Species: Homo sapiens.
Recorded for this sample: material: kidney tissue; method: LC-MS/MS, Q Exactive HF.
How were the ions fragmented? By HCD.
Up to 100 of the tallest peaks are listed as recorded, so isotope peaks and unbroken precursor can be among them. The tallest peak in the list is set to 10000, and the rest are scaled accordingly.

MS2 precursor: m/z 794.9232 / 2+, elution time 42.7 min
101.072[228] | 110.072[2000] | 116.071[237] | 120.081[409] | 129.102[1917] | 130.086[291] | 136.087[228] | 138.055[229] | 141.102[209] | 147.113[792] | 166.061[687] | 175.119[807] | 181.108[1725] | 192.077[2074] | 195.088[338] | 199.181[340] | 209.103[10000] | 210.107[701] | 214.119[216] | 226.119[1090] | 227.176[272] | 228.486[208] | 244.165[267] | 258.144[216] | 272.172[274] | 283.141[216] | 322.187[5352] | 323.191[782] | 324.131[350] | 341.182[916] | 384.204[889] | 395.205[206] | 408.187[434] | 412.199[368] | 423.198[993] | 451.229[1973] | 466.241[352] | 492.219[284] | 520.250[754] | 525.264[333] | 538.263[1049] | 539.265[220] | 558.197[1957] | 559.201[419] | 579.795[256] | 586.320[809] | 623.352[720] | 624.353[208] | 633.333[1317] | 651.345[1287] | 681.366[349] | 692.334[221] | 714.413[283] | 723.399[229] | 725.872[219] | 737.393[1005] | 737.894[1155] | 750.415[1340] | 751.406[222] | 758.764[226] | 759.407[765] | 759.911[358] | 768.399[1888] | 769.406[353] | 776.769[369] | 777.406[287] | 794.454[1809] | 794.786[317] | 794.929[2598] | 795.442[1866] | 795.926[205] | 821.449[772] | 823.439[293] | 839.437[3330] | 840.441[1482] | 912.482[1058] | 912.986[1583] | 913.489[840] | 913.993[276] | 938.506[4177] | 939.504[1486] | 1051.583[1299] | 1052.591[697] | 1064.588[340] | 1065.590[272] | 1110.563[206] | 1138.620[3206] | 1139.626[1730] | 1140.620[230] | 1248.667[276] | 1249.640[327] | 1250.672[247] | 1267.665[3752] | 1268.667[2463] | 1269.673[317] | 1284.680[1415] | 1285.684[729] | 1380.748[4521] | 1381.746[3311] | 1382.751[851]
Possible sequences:
  AHLESLVASRPSPQP: 99%
Mods: none
Observed mass: 1587.832 Da
Order not fixed by the main ion series: P11-S12, P13-Q14
Peak labels:
209.103: b2
322.187: b3
1380.748: y13
938.506: y9
1267.665: y12
839.437: y8
1381.746: y13+i
1138.620: y11
794.929: p^2
1268.667: y12+i
110.072: H immonium
451.229: b4
768.399: y7
1139.626: y11+i
181.108: a2
939.504: y9+i
840.441: y8+i
750.415: b7
633.333: b6-H2O
1051.583: y10
651.345: b6
737.894: b14^2+i
226.119: y2-H2O
538.263: b5
737.393: b14^2
341.182: y3
1382.751: y13+2i
323.191: b3+i
821.449: b8
759.407: y14^2
520.250: b5-H2O
623.352: a6
210.107: b2+i
1052.591: y10+i
759.911: y14^2+i
769.406: y7+i
681.366: y6
1064.588: b10
525.264: y5
1269.673: y12+2i
1248.667: b12
1065.590: b10+i
116.071: y1
101.072: Q immonium
539.265: b5+i
258.144: int(VAS)
624.353: a6+i